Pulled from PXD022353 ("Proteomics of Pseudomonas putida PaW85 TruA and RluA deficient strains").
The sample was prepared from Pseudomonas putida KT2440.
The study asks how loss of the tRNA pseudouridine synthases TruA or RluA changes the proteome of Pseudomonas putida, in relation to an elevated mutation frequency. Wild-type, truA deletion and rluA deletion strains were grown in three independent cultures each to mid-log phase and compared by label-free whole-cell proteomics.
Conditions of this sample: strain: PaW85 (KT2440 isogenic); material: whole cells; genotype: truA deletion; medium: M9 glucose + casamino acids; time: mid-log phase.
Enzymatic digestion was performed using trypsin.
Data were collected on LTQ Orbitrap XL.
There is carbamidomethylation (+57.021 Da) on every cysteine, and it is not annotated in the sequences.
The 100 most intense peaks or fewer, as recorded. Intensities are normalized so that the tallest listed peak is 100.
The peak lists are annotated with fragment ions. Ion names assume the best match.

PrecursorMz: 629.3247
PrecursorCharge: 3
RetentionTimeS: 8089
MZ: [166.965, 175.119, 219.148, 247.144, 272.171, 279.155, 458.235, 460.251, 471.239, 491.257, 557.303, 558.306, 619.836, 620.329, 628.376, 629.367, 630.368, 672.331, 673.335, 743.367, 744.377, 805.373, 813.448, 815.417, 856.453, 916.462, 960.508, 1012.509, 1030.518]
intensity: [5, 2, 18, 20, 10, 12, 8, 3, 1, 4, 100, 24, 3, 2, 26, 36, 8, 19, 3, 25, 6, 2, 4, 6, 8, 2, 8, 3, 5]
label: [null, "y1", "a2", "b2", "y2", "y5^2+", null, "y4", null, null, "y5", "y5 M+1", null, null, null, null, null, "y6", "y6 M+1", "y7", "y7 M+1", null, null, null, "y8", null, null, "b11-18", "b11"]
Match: VFIETGPGTGALADPSTPR, probability 99%
Calculated mass: 1884.9581 Da; Error: -3.1 ppm; Matched intensity: 69%; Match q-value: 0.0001; Protein match: NADH-dependent flavin oxidoreductase, Oye family (PP_2486, Q88K07); Organism: Pseudomonas putida